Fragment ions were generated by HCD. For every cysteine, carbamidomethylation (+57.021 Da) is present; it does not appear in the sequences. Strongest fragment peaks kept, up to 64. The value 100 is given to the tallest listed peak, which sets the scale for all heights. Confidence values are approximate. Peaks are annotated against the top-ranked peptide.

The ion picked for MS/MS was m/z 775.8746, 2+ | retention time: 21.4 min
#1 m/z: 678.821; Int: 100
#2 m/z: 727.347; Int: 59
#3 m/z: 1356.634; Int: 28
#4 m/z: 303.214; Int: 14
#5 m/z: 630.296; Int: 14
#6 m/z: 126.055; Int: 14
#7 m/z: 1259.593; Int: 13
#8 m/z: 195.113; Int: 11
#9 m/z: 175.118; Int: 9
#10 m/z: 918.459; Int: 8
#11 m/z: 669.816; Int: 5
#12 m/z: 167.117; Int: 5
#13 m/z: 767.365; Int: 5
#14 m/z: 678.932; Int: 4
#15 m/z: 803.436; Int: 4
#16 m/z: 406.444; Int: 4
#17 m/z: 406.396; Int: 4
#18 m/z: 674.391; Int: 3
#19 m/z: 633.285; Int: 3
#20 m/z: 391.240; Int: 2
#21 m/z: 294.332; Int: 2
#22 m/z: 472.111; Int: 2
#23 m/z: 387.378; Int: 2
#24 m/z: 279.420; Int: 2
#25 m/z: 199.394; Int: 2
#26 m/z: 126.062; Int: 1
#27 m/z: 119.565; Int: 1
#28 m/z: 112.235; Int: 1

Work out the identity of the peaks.
175.118 is y1 +R, 303.214 is y2 +K, 674.391 is y5 +NKE, 803.436 is y6 +E, 918.459 is y7 +D, 1259.593 is y10 +PED, 630.296 is y10++, 1356.634 is y11 +P, 678.821 is y11++, 727.347 is y12++ +P, 195.113 is b2 +PP, 633.285 is b6, 669.816 is y11-H2O++, 167.117 is a2, 767.365 is precursor-NH3++

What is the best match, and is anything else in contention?
PPPPEDDENKEKR 0.99

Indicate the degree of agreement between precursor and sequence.
Using the theoretical m/z of 775.8759, one obtains an error of -1.7 ppm.